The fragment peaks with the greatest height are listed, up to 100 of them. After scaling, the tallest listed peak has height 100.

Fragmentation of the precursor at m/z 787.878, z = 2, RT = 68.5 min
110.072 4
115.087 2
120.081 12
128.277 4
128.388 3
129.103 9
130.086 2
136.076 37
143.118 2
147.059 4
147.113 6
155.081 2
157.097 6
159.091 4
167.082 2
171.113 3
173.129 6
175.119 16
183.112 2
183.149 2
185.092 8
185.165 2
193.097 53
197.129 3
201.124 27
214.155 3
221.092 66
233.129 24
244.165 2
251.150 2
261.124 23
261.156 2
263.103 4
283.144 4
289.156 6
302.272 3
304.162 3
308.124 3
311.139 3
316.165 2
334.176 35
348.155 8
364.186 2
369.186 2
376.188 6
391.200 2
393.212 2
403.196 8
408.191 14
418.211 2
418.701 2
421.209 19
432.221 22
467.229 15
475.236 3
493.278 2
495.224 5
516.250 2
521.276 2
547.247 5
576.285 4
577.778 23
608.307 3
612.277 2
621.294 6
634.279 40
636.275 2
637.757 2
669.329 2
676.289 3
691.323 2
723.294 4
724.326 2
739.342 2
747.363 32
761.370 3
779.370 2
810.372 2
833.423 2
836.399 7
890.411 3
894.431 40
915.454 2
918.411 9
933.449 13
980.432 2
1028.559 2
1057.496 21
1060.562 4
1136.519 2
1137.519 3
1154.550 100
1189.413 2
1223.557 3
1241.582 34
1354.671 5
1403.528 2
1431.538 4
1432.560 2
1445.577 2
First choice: GYLSPYFISDQER, 0.99
Elemental formula: C72H103N17O23
Calculated monoisotopic mass: 1573.7413 Da
Intensity explained: 78%
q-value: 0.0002
Observed mass: 1573.741 Da
Explained peaks: y1 175.119, y2 304.162, y3 432.221, y4 547.247, y5 634.279, y6 747.363, y7 894.431, y8 1057.496, y9 1154.550, y9²⁺ 577.778, y10 1241.582, y10²⁺ 621.294, y11 1354.671, b2 221.092, b3 334.176, b4 421.209, y9-NH3 1137.519, y11-NH3²⁺ 669.329, b3-H2O 316.165, b4-H2O 403.196, a2 193.097, a4 393.212, precursor-NH3²⁺ 779.370, internal SP-CO 157.097, internal SP-H2O 167.082, internal LS-CO 173.129, internal LS-H2O 183.112, internal SP 185.092, internal LS 201.124, internal PY-CO 233.129, internal PY 261.124, internal YF-CO 283.144, internal YF 311.139, internal SPY 348.155, internal YLS 364.186, internal PYF 408.191, internal SPYF 495.224, internal PYFI 521.276, internal PYFIS 608.307, imm. F 120.081, imm. Y 136.076

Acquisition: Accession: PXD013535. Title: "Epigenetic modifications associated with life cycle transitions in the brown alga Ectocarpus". Sample from Ectocarpus siliculosus. Proteins were proteolysed with trypsin. Acquisition details: instrument Q Exactive HF-X, fragmentation HCD.